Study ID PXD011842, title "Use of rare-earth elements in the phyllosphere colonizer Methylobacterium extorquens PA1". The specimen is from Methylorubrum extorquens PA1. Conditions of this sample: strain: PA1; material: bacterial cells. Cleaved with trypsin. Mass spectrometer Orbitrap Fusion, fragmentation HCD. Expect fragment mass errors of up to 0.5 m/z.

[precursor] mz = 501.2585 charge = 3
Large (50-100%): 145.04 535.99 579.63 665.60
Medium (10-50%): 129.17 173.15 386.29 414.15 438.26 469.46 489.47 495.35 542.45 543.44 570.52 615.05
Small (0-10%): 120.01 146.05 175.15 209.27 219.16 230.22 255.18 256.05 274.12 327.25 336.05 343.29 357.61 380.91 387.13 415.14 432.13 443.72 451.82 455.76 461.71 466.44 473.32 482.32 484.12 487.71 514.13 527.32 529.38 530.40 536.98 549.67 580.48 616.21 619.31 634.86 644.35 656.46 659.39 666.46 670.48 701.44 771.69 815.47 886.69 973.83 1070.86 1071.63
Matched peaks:
535.99,y11^2
579.63,y12^2
665.60,y14^2
145.04,a2
542.45,y6
173.15,b2
386.29,y8^2
495.35,p-18^3
615.05,y13^2
543.44,y6 M+1
570.52,y12-18^2
414.15,y4
443.72,y9^2
670.48,y7
175.15,y1
771.69,y8
327.25,b4-18
432.13,b5
255.18,y2-17
529.38,b6
886.69,y9
343.29,y3
274.12,b3
Ranking:
  TATASPSDTKGAAAPR 0.99
Monoisotopic mass: 1500.7532 Da | Explained intensity: 68% | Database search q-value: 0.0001 | Residues the ladder does not order: T1-A2, G11-A12, A14-P15